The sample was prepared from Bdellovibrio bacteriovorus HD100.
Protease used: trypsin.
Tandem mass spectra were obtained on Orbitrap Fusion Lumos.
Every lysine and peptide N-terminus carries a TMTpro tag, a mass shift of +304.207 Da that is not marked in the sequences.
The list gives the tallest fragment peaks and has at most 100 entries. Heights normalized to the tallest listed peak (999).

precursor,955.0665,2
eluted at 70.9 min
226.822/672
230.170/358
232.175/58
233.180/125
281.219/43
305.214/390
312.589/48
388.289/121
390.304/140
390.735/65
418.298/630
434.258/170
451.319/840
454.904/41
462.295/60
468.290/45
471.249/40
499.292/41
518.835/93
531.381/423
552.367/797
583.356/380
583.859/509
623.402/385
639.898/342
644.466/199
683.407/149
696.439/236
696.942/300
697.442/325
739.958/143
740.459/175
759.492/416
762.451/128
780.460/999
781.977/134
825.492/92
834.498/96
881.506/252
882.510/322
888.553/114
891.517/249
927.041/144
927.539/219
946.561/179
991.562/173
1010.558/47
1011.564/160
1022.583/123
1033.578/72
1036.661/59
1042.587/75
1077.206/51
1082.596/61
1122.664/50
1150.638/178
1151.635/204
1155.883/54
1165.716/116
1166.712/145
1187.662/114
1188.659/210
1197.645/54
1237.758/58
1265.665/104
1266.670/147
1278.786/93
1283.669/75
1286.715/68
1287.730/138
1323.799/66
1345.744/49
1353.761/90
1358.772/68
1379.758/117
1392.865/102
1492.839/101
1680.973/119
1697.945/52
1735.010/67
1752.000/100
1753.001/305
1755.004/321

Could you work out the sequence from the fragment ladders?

Converting the precursor at m/z 955.0665 (2+) to neutral mass gives 1908.118 Da.

Reading the y ions from the C-terminus, with water plus a proton (19.018) as the start:
y1 451.319: +432.301 = K(+304.21)
y2 552.367: +101.048 = T
y3 623.402: +71.035 = A
y ion 1022.583: +399.181 = a stretch that the mass alone does not identify
y ion 1150.638: +128.055 = a mass that would fit Q, or A + G
y ion 1265.665: +115.027 = D
Remainder from the last y ion to MH+: 643.46 = a stretch that the mass alone does not identify

b ions in order from the N-terminus, measured from a proton (1.007):
b1 418.298: +417.291 = L/I with the terminal +304.21
b2 531.381: +113.083 = L/I
b3 644.466: +113.085 = L/I
b4 759.492: +115.026 = D
b ion 1187.662: +428.170 = a stretch that the mass alone does not identify
b ion 1286.715: +99.053 = V
From the final b ion to the full peptide (MH+, water subtracted): 604.40 = a stretch that the mass alone does not identify

Given the precursor mass, the b ion at 1187.662 and the y ion at 1022.583 break bonds that are 300.11 apart: a mass that would fit H + Y, or N + W

That gives LLLD<128.055><300.11>VATK; these steps do not settle the rest. L stands for leucine or isoleucine, which have the same mass.

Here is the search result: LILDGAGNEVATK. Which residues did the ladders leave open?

The gap of 128.055 is GA, calculated 128.059.
The gap of 300.11 is GNE, calculated 300.107.
Total: 1908.118 Da calculated, 1908.118 Da from the precursor.

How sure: 99%
Peaks accounted for: 451.319 -> y1, 552.367 -> y2, 623.402 -> y3, 1022.583 -> y7, 1150.638 -> y9, 1265.665 -> y10, 418.298 -> b1, 531.381 -> b2, 644.466 -> b3, 759.492 -> b4, 1187.662 -> b9, 1286.715 -> b10, 390.304 -> a1, 305.214 -> whole tag, 1151.635 -> y9+i, 1266.670 -> y10+i
Probable co-eluting peptide: EGKLEILSTSNAETPMTK (3+, m/z 954.54): 683.407 -> y3, 780.460 -> y4, 881.506 -> y5, 1036.661 -> b4, 1278.786 -> b6